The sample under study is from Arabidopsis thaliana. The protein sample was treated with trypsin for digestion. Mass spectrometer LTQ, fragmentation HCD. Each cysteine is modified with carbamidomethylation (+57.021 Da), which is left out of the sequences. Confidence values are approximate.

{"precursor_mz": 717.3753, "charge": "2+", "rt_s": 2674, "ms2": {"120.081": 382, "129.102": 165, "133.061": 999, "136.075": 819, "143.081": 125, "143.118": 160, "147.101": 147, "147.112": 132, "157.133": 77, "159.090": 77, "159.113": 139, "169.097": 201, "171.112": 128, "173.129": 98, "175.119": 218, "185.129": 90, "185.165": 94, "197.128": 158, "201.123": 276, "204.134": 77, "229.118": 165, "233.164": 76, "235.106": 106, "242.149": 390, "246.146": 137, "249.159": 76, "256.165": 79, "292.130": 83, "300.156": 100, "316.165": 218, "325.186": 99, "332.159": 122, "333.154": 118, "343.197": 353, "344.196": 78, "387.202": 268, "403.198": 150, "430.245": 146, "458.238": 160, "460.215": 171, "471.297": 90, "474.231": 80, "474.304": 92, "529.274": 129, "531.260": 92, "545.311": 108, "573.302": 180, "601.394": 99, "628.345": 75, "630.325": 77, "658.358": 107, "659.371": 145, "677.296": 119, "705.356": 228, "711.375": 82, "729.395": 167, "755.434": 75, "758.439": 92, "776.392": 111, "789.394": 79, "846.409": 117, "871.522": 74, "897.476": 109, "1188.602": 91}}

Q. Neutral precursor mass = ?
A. The value is 1432.736 Da, the product of (m/z − 1.00728) and 2.

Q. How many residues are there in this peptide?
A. Its length is 15 residues.

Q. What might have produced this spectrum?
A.
#1 AAVTPAFAPAYAGIN (prob. 99%)

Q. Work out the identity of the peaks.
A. y1 at 133.061 | y2 at 246.146 | y7 at 705.356 | y8 at 776.392 | b2 at 143.081 | b3 at 242.149 | b4 at 343.197 | b7 at 658.358 | b8 at 729.395 | b10 at 897.476 | b13 at 1188.602 | y2-NH3 at 229.118 | b4-H2O at 325.186 | b8-H2O at 711.375 | internal AV-CO at 143.118 | internal PA at 169.097 | internal AV at 171.112 | internal VT-CO at 173.129 | internal VT at 201.123 | internal AY at 235.106 | internal YAG at 292.130 | internal PAF at 316.165 | internal PAY at 332.159 | internal PAFA at 387.202 | internal APAY at 403.198 | internal PAYAG at 460.215 | internal PAYAGI at 573.302 | immonium F at 120.081 | immonium Y at 136.075

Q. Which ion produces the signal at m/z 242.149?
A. Ion b3 is the peak at m/z 242.149: the first 3 residues (AAV), charge 1+.

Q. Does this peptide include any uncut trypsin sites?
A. It has none.

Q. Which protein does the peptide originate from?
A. Germin-like protein subfamily 3 member 3 (GER3, P94072), residues 69 to 83; number of other genes with the same peptide: 1.

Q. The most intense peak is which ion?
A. The ion at m/z 133.061 is y1, corresponding to the last residue (N), charge 1+.